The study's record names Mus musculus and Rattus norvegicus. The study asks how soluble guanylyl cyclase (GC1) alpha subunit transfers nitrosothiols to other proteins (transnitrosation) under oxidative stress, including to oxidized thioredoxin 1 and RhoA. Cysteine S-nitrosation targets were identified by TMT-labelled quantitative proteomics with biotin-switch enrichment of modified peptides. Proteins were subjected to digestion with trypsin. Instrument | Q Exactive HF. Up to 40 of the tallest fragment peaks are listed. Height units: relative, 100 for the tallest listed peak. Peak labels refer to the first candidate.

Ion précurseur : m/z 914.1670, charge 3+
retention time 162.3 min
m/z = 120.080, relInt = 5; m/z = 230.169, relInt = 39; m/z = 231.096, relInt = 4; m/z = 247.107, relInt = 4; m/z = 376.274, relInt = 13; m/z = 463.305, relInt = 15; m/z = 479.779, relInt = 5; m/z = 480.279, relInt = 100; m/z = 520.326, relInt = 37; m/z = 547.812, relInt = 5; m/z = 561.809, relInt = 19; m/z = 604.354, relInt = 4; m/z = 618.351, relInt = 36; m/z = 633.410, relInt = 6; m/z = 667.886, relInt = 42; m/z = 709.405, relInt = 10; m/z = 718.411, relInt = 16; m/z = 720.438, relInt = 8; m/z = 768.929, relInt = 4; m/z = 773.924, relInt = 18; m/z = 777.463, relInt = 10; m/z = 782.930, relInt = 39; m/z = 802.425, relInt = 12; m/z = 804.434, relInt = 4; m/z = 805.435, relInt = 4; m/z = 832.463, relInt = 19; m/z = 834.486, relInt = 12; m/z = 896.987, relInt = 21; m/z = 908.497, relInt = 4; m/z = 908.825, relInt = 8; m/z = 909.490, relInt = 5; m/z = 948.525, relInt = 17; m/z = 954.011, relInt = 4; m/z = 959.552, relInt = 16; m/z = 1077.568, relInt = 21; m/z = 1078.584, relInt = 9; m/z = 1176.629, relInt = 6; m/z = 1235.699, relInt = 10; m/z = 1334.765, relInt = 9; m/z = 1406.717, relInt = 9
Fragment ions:
y1+	376.27
y2+	463.31
y3+	520.33
y4+	633.41
y5+	720.44
y6+	777.46
y7+	834.49
y8+	948.53
y9+	1077.57
y10+	1176.63
y12+	1406.72
b5+	959.55
b5++	480.28
b6++	561.81
b7+	1235.70
b7++	618.35
b8+	1334.77
b8++	667.89
b9++	718.41
b10++	782.93
b11++	832.46
b12++	896.99
b13++	954.01
b9-H2O++	709.41
b10-H2O++	773.92
precursor-NH3+++	908.50
TE internal	231.10
whole tag	230.17
precursor-NH3+++ isotope	908.83
Possible identities:
  (tmt)-EK(tmt)GADYLVTEVENGGSLGSK(tmt) [near certain, 98%]
PTMs: a TMT 6/10/11-plex tag on the N-terminus, a TMT 6/10/11-plex tag on K2 and a TMT 6/10/11-plex tag on K20
Theoretical neutral mass: 2739.4899 Da
Error: -3.9 ppm
Precursor neutral mass: 2739.479 Da